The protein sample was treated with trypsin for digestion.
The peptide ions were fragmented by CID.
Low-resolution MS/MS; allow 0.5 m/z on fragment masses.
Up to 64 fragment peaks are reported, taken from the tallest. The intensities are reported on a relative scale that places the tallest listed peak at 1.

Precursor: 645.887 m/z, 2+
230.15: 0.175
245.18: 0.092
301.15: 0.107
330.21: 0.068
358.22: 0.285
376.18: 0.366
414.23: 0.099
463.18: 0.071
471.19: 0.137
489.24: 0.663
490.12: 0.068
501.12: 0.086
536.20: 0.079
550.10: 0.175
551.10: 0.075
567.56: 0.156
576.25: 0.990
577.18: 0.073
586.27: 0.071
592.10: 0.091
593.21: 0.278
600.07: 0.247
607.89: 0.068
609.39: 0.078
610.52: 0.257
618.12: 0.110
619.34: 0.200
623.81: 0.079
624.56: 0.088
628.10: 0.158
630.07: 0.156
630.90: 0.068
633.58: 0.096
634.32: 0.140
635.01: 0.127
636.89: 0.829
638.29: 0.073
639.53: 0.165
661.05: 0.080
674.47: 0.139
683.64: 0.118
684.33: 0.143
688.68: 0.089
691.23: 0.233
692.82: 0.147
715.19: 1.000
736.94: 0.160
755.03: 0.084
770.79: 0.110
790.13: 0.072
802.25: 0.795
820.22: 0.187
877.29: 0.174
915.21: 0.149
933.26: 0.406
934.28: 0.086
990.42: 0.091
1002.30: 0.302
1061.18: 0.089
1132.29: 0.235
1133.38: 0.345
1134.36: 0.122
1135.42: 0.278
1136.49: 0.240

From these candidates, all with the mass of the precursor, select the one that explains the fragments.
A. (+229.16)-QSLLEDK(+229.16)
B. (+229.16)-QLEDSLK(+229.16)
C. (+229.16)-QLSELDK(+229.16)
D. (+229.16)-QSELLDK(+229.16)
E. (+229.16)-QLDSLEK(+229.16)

Best fit: B
Matched ions (b and y): 4 for A, 12 for B, 6 for C, 4 for D and 8 for E.

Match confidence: 98%
Ion assignments: {"a1": 330.21, "b1 or y1-H2O": 358.22, "y1": 376.18, "b2": 471.19, "y2": 489.24, "y2 isotope": 490.12, "y3": 576.25, "y3 isotope": 577.18, "b3": 600.07, "parent-H2O^2": 636.89, "y4": 691.23, "b4": 715.19, "b5": 802.25, "y5": 820.22, "b6": 915.21, "y6": 933.26, "y6 isotope": 934.28}